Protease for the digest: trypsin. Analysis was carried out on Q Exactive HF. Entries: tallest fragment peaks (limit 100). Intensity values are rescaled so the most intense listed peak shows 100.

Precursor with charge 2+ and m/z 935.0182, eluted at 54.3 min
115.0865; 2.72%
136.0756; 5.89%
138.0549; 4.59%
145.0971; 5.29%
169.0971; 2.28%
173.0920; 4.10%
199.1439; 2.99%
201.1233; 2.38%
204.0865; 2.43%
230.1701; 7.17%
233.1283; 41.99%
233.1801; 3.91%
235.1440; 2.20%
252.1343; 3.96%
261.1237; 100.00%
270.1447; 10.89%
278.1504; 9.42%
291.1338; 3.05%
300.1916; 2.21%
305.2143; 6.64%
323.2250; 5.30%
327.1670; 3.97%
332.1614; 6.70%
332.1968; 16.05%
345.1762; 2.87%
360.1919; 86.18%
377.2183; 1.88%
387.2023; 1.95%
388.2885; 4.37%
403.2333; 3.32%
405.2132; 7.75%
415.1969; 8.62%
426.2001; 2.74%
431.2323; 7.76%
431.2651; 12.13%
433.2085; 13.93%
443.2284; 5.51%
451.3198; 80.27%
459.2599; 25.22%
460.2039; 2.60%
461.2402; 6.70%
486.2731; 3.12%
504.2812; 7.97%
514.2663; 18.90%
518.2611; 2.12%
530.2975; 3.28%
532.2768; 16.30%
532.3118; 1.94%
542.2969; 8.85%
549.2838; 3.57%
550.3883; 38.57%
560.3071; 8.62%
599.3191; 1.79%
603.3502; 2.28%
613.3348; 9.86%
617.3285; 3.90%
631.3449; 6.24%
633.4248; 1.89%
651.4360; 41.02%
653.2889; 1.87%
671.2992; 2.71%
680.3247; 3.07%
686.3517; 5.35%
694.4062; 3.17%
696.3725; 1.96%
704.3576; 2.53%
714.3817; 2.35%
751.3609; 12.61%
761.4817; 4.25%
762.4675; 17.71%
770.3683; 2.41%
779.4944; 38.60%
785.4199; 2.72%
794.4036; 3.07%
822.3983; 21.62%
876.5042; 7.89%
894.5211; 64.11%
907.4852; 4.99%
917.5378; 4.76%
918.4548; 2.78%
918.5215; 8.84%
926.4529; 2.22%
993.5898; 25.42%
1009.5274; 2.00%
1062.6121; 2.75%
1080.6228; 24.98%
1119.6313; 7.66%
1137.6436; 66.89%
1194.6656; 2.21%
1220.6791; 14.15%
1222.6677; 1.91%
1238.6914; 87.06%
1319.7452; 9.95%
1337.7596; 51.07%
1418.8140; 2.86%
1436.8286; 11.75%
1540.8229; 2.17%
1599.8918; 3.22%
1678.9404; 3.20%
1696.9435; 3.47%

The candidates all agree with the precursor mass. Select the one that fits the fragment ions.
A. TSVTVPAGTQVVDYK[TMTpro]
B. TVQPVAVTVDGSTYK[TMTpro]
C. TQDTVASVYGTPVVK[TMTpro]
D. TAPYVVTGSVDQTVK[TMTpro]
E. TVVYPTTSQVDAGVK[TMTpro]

D. The counts of b and y ions that match are 1 for A, 2 for B, 2 for C, 18 for D and 6 for E.

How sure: firm
Assignments: {"136.08": "immonium Y", "145.10": "a2", "169.10": "internal-AP", "173.09": "b2", "199.14": "internal-VV", "201.12": "internal-VT", "233.13": "internal-PY-CO", "252.13": "b3-H2O", "261.12": "internal-PY", "270.14": "b3", "300.19": "internal-VVT", "305.21": "intact tag", "332.16": "internal-APY", "345.18": "internal-VTGS", "360.19": "internal-PYV", "405.21": "a4", "415.20": "b4-H2O", "431.23": "internal-APYV", "433.21": "b4", "451.32": "y1", "459.26": "internal-PYVV", "504.28": "a5", "514.27": "b5-H2O", "532.28": "b5", "550.39": "y2", "560.31": "internal-PYVVT", "603.35": "a6", "613.33": "b6-H2O", "617.33": "internal-PYVVTG", "631.34": "b6", "633.42": "y3-H2O", "651.44": "y3", "714.38": "b7-H2O", "761.48": "y4-H2O", "762.47": "y4-NH3", "779.49": "y4", "876.50": "y5-H2O", "894.52": "y5", "993.59": "y6", "1062.61": "y7-H2O", "1080.62": "y7", "1119.63": "y8-H2O", "1137.64": "y8", "1220.68": "y9-H2O", "1238.69": "y9", "1319.75": "y10-H2O", "1337.76": "y10", "1418.81": "y11-H2O", "1436.83": "y11", "1599.89": "y12", "1678.94": "y13-H2O", "1696.94": "y13"}